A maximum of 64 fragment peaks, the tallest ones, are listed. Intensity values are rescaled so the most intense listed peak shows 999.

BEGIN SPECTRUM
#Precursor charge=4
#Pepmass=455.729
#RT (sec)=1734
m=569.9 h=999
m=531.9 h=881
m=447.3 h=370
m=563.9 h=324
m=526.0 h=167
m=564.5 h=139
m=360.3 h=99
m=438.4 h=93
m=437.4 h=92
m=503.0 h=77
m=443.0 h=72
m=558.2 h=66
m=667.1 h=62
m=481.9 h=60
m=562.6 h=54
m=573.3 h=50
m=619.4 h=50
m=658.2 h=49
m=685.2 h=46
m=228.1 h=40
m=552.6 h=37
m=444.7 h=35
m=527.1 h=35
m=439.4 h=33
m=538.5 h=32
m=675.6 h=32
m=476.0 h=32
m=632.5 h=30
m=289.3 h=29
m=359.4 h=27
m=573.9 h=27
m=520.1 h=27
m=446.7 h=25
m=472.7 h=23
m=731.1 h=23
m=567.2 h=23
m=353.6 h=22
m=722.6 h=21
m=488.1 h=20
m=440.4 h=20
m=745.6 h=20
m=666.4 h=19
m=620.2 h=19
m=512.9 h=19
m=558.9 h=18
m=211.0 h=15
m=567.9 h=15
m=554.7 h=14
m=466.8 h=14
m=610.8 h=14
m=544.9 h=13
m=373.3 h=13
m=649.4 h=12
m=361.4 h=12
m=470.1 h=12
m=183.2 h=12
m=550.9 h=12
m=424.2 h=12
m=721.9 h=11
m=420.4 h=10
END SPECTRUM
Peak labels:
- 228.1: b2
- 289.3: y2
- 360.3: y3
- 361.4: y3 isotope
- 488.1: y4
- 526.0: y14-H2O^3 or y14-NH3^3
- 531.9: y14^3
- 538.5: b9^2
- 569.9: y15^3
- 619.4: y11^2
- 731.1: b13^2
Shortlist:
* LNSHMNALH[Carbamidomethyl]LGSQANR	more likely than not, 70%
* other	less likely, 30%

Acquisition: The sample was taken from Homo sapiens. Sample conditions: genotype: G6PD site-specific acetyl-lysine K89; extract: in-gel trypsin digest of G6PD band. The sample was digested using trypsin. Fragmentation was carried out by CID, with LTQ Orbitrap as the instrument. Fragments were measured at unit resolution, so match them within 0.5 m/z.